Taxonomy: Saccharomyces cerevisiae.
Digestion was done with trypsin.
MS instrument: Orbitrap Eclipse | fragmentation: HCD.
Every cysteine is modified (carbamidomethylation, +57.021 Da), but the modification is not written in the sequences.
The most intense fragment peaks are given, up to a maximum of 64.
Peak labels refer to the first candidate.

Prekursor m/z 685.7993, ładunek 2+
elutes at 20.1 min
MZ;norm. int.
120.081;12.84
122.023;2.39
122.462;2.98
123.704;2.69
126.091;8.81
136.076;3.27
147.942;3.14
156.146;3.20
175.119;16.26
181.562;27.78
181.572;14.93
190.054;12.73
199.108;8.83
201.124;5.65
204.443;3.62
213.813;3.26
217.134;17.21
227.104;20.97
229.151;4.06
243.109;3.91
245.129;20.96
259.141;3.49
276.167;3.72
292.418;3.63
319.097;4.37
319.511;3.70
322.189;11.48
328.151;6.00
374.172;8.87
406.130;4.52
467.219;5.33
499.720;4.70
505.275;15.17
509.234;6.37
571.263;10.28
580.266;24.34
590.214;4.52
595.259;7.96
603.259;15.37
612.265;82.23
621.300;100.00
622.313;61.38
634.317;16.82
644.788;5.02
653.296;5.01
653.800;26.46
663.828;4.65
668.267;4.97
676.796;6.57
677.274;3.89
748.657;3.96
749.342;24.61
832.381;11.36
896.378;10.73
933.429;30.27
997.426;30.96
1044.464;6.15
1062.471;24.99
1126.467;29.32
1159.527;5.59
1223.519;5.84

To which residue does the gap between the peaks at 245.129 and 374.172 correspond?
gap=129.043; residue=glutamate (E); residue mass=129.043

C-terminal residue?
Arginine (R).

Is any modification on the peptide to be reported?
Yes, it has oxidation on M5.

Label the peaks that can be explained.
612.265  y10^2+
997.426  y8
933.429  y8-CH4SO
1126.467  y9
653.800  prec-CH4SO^2+
1062.471  y9-CH4SO
749.342  y6
580.266  y10-CH4SO^2+
245.129  b2
217.134  a2
634.317  y5
175.119  y1
603.259  y10-H2O^2+
505.275  y4
120.081  imm F
832.381  y7-CH4SO
896.378  y7
374.172  b3
676.796  prec-H2O^2+
328.151  int. PET
1223.519  y10
1159.527  y10-CH4SO
590.214  int. PETM[Oxidation]D
276.167  y2
259.141  y2-NH3

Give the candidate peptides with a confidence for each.
  FPETM[Oxidation]DETQTR, 0.99

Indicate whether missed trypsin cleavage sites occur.
Missed cleavages: none.

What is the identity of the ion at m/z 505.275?
The ion at m/z 505.275 is y4, corresponding to the last 4 residues (TQTR), charge 1+.

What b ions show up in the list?
b2 and b3.

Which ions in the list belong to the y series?
y1, y2, y4, y5, y6, y7, y8, y9 and y10.